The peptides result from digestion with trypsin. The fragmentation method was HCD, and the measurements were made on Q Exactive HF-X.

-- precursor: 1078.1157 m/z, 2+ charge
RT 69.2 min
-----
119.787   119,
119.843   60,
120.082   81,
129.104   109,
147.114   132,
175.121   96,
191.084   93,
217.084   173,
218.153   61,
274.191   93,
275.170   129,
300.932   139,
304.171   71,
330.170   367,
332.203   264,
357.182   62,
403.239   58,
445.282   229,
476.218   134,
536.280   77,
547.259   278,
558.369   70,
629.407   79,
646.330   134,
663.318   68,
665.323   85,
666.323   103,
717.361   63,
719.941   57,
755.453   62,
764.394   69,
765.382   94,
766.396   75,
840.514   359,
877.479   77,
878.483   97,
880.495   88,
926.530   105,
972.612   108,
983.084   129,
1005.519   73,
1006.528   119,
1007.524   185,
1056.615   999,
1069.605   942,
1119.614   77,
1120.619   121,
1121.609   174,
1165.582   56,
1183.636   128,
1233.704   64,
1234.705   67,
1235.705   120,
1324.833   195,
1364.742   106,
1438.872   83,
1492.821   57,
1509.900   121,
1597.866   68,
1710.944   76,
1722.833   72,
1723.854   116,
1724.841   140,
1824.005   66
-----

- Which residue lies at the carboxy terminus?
  Residue: lysine (K).

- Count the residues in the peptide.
  A total of 21 residues.

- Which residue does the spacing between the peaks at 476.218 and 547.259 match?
  The residue matching the gap of 71.041 is alanine (A), residue mass 71.037.

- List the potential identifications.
  (+43.01)-FLGDAVANPVRPFVAIIGGAK (0.90)

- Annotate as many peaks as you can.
  147.114: y1 | 218.153: y2 | 275.170: y3 | 332.203: y4 | 445.282: y5 | 558.369: y6 | 629.407: y7 | 972.612: y10 | 1324.833: y13 | 1438.872: y14 | 719.941: y14++ | 1509.900: y15 | 755.453: y15++ | 840.514: y17++ | 926.530: y19++ | 983.084: y20++ | 191.084: b1 | 304.171: b2 | 476.218: b4 | 547.259: b5 | 646.330: b6 | 717.361: b7 | 1183.636: b11 | 1597.866: b15 | 1710.944: b16 | 1824.005: b17 | 129.104: y1-H2O | 1069.605: parent-NH3++ | 357.182: internal LGDA | 120.082: imm F

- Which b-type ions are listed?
  b1, b2, b4, b5, b6, b7, b11, b15, b16 and b17.

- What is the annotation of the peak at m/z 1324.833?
  Identity of m/z 1324.833: y13 - the last 13 residues (PVRPFVAIIGGAK), charge 1+.

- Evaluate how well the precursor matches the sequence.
  Compared with the calculated m/z (1078.1048), the error amounts to +10.2 ppm.